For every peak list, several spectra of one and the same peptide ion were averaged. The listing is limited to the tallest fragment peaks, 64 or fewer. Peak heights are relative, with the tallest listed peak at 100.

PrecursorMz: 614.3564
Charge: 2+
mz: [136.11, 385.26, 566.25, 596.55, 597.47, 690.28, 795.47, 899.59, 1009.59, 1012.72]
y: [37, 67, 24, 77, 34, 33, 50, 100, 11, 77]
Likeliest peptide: QSLNSLLSPLR (high)
Modified residues: none
Chemical formula: C53H94N16O17
Bond coverage: 3 of 10
Protein match: DNA recombination protein RmuC (rmuC, P0AG71)
Peak assignments:
385.26	y3
899.59	y8
1012.72	y9

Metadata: The sample was taken from Escherichia coli. Which fragmentation method? HCD. Low-resolution MS/MS; allow 0.5 m/z on fragment masses.